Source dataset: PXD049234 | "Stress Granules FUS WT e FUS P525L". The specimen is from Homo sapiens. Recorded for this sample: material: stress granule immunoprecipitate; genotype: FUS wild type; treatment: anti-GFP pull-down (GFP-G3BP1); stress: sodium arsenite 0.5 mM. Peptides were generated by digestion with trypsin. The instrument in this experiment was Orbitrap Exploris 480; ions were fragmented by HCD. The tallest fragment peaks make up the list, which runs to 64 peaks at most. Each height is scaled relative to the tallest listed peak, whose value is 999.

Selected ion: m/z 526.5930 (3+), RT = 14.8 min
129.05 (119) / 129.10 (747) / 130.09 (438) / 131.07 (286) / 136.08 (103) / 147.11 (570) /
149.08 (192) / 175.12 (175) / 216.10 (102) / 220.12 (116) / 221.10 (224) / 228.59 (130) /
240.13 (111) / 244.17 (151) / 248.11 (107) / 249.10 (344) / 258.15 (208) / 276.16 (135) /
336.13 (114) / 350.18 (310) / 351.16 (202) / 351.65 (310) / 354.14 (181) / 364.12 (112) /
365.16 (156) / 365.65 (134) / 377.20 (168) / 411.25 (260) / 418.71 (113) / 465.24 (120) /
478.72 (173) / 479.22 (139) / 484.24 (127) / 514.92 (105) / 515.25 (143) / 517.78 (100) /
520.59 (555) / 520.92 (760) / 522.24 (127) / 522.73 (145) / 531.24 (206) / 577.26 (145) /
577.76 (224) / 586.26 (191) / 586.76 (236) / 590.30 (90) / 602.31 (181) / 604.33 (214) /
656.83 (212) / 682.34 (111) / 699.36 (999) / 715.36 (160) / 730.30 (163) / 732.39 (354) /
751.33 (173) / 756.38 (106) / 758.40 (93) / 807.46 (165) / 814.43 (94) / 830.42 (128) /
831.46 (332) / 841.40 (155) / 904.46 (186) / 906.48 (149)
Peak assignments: 147.11 y1; 276.16 y2; 604.33 y5; 732.39 y6; 831.46 y7; 656.83 y11²⁺; 531.24 b9²⁺; 129.10 y1-H2O; 130.09 y1-NH3; 258.15 y2-H2O; 715.36 y6-NH3; 814.43 y7-NH3; 248.11 b2-H2O; 249.10 b2-NH3; 364.12 b3-NH3; 730.30 b6-NH3; 365.16 b6-H2O²⁺; 365.65 b6-NH3²⁺; 478.72 b8-H2O²⁺; 479.22 b8-NH3²⁺; 522.24 b9-H2O²⁺; 522.73 b9-NH3²⁺; 586.26 b10-H2O²⁺; 586.76 b10-NH3²⁺; 520.59 parent-H2O³⁺; 520.92 parent-NH3³⁺; 216.10 internal-QS
Interpretation: QHDQTHVQSQLEK, almost certain
Modifications: none
Molecular formula: C65H104N22O24
Precursor mass error: -1.4 ppm
Matched intensity: 51%
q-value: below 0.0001
Protein: Centrosomal protein of 57 kDa (CEP57, Q86XR8)